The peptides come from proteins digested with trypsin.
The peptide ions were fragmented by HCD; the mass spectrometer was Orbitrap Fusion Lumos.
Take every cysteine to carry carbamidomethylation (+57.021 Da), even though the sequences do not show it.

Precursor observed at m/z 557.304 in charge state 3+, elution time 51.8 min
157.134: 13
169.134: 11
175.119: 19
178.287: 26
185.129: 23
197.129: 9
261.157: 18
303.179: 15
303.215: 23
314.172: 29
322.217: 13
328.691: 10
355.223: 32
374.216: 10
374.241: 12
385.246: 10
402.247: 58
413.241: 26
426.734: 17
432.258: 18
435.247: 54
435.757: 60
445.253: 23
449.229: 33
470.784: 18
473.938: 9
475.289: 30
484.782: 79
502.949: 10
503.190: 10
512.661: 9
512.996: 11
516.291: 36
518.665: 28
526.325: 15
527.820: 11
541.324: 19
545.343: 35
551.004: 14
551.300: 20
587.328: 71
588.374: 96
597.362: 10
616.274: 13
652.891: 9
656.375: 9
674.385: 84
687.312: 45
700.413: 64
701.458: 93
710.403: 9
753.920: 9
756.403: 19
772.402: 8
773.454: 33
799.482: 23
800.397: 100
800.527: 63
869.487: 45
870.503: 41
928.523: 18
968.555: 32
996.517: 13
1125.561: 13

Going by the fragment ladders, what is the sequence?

For precursor m/z 557.304 and charge 3+: neutral mass 1668.890 Da.

With water plus a proton (19.018) as the starting point, the y ladder from the C-terminus reads:
y1 175.119: +156.101 = R
y2 303.215: +128.096 = K
y3 432.258: +129.043 = E
y4 545.343: +113.085 = L/I
y5 674.385: +129.042 = E
y6 773.454: +99.069 = V
y7 870.503: +97.049 = P
From the last y ion to the whole peptide (MH+): 799.39 = an unread stretch

b series, N-terminal end first, starting from the mass of a proton (1.007):
b? 503.190: +502.183 = an unread stretch
b? 616.274: +113.084 = L/I
b? 687.312: +71.038 = A
b? 800.397: +113.085 = L/I
b? 996.517: +196.120 = possibly P + V
b? 1125.561: +129.044 = E

Result: [502.183]LALPVELEKR, incomplete where a mass is shown. Leu and Ile weigh the same, so both are written L.

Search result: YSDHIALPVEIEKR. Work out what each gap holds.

The gap of 502.183 is YSDH, calculated 502.181.
Its calculated mass is 1668.884 Da, and the precursor gives 1668.890.

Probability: 99%
Peak identities:
y1 175.119
y2 303.215
y5-H2O++ 328.691
y3 432.258
y7++ 435.757
b8++ 449.229
y12+++ 473.938
y13+++ 502.949
b4 503.190
y9++ 527.820
y4 545.343
precursor-H2O+++ 551.300
b5 616.274
y11++ 652.891
y5-H2O 656.375
y5 674.385
b6 687.312
y12++ 710.403
y13++ 753.920
a7 772.402
y6 773.454
b7 800.397
y7 870.503
b9 996.517
b10 1125.561